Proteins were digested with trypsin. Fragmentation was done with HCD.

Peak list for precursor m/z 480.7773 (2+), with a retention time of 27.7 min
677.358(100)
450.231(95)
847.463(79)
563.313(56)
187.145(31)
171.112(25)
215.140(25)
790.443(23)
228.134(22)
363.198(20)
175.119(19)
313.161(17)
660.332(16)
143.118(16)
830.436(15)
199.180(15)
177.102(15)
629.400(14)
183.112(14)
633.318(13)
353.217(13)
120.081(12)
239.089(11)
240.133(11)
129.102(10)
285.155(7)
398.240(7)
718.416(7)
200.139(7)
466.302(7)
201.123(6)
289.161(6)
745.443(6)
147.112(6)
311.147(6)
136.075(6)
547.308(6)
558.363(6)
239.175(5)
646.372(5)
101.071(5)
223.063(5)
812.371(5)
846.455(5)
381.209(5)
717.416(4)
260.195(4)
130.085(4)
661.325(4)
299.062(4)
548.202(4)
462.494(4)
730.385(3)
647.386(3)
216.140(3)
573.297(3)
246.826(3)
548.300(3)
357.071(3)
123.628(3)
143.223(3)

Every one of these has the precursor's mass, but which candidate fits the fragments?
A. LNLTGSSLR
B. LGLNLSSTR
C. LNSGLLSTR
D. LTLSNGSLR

Candidate B. b and y ions that find a matching peak: 3 for A, 9 for B, 4 for C and 3 for D.

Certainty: near certain, 99%
Labelled peaks: 677.358 = y6, 450.231 = y4, 847.463 = y8, 563.313 = y5, 171.112 = b2, 790.443 = y7, 228.134 = int(LN), 363.198 = y3, 175.119 = y1, 660.332 = y6-17, 143.118 = a2, 830.436 = y8-17, 183.112 = int(LS-18), 285.155 = int(GLN), 398.240 = b4, 200.139 = int(LN-28), 201.123 = int(LS), 381.209 = b4-17